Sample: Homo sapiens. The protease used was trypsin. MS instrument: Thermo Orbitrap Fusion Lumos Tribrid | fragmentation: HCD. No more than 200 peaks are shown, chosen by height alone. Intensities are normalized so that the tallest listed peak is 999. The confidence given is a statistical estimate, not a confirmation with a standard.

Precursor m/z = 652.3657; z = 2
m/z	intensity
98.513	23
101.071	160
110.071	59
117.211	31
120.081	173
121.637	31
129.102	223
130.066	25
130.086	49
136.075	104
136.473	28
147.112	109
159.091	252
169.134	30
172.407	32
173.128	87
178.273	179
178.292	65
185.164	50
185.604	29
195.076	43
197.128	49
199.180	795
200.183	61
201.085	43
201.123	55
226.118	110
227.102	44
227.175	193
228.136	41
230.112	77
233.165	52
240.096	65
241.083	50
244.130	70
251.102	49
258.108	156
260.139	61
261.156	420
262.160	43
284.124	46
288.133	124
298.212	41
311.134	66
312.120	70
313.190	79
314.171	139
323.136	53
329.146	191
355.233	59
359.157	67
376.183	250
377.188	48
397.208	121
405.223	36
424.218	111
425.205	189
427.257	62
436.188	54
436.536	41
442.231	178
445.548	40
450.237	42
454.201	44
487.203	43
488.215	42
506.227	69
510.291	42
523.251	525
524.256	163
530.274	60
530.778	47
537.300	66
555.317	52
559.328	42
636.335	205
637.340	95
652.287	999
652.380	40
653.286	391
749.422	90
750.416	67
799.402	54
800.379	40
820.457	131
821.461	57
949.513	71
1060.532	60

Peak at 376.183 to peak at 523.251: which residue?
Gap 147.068: phenylalanine (F), residue mass 147.068.

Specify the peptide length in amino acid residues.
It contains 11 residues.

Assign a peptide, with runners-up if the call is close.
1. LIQEALIFDNK, 99%

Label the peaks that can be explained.
101.071 imm Q | 120.081 imm F | 129.102 y1-H2O+ | 130.086 y1-NH3+ | 147.112 y1+ | 199.180 a2+ | 200.183 a2+ 13C | 201.085 int(EA) | 227.175 b2+ | 230.112 int(QE-CO) | 240.096 int(QE-H2O) | 244.130 y2-NH3+ | 258.108 int(QE) | 261.156 y2+ | 262.160 y2+ 13C | 298.212 int(ALI) | 311.134 int(QEA-H2O) | 314.171 int(EAL) | 329.146 int(QEA) | 355.233 b3+ | 359.157 y3-NH3+ | 376.183 y3+ | 377.188 y3+ 13C | 427.257 int(EALI) | 442.231 int(IQEA) | 506.227 y4-NH3+ | 523.251 y4+ | 524.256 y4+ 13C | 530.274 y9-H2O++ | 530.778 y9-H2O++ 13C | 537.300 b5-H2O+ | 555.317 b5+ | 636.335 y5+ | 637.340 y5+ 13C | 749.422 y6+ | 820.457 y7+ | 821.461 y7+ 13C | 1060.532 y9-NH3+